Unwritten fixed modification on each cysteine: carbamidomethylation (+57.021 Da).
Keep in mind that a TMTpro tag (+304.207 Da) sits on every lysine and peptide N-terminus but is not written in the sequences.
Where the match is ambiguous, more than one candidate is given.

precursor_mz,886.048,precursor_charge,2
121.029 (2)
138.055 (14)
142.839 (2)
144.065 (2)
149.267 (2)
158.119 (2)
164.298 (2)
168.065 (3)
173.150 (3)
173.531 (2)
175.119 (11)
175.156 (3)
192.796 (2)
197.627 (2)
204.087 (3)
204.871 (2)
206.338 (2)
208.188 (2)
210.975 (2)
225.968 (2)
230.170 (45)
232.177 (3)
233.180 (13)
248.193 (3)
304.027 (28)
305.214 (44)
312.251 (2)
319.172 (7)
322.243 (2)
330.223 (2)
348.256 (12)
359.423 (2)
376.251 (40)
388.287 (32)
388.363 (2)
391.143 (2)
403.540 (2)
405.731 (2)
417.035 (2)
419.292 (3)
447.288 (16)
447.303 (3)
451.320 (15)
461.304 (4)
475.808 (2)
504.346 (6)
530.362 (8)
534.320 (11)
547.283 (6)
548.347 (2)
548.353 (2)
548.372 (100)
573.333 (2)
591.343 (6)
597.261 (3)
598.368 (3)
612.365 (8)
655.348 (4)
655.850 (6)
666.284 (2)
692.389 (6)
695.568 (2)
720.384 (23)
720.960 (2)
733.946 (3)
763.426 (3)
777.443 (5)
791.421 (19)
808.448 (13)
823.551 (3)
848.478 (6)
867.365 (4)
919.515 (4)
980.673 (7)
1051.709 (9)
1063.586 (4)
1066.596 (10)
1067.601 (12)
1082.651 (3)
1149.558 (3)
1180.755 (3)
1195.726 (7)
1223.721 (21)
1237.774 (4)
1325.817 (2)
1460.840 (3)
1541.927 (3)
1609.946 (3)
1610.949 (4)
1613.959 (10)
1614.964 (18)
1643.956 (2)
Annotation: 548.372 -> y2+, 305.214 -> cleaved tag, 376.251 -> b1+, 720.384 -> b5+, 1223.721 -> b7+, 791.421 -> b6+, 447.288 -> b2+, 451.320 -> y1+, 348.256 -> a1+, 534.320 -> b3+, 1051.709 -> y4+, 530.362 -> y2-H2O+, 612.365 -> b7++, 1195.726 -> a7+, 980.673 -> y3+, 692.389 -> a5+, 591.343 -> b4+, 504.346 -> int. AK, 1237.774 -> y6+, 763.426 -> a6+, 419.292 -> a2+, 1180.755 -> y5+, 573.333 -> b4-H2O+
Top candidate: AASGEAKPK (0.99)
Formula: C60[13C]21H138N14[15N]6O22
Theoretical neutral mass: 1770.0821 Da
Share of listed intensity explained: 50%
Backbone bonds with an ion: 8 of 8
Order taken from the database: none

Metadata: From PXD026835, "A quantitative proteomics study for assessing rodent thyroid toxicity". The sample was obtained from Rattus norvegicus. Tissue lysed in RIPA buffer with inhibitors; SP3 digestion with trypsin; TMTpro 16-plex labelling; two fractions; nano-LC (UltiMate 3000, NanoMate ESI) on Q Exactive HF, top-15 data-dependent acquisition. Sample details: strain: Wistar (RjHan:WI), male; material: liver; fraction: 2. Proteins were digested with trypsin. Instrument and fragmentation method: Q Exactive HF, HCD.